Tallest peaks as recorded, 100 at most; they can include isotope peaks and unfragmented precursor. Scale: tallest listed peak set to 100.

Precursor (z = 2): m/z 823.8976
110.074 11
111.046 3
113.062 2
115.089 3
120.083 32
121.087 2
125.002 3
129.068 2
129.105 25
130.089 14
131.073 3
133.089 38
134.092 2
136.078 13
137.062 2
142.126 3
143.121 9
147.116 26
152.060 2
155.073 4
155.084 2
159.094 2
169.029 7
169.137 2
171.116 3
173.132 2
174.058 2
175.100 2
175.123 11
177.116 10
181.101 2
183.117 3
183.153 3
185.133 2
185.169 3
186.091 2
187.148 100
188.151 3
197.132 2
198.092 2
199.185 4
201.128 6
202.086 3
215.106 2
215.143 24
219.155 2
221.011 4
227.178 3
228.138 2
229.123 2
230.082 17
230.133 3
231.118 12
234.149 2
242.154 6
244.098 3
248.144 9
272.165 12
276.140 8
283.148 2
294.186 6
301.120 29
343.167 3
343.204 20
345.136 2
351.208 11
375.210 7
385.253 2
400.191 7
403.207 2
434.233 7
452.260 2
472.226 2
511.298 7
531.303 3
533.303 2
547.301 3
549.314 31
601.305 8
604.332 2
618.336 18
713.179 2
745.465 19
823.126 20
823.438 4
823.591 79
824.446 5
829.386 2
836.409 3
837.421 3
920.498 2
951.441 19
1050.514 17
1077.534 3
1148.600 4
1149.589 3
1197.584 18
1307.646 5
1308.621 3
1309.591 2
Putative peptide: AGNPLGSPQEDRSYR
Probability correct: 0.90
Elemental formula: C68H107N23O25
Error: -0.1 ppm
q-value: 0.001
Residues the ladder does not order: A1-G2, N3-P4, L5-S7, P8-E10, D11-S13
Annotated peaks:
- 175.123: y_1
- 1050.514: y_8
- 1307.646: y_11
- 129.068: b_2
- 951.441: b_10
- 1309.591: b_13
- 136.078: immonium Y

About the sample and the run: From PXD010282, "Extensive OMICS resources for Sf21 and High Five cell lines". Species listed for the study: Spodoptera frugiperda and Trichoplusia ni. The sample: strain: Sf21; material: cells; extract: tryptic peptides, high pH reversed-phase prefractionated; method: MaxQuant Andromeda peak list, HCD FTMS. Cleavage enzyme: trypsin. Where isotope peaks gave a fragment's charge, it was converted to its singly charged m/z.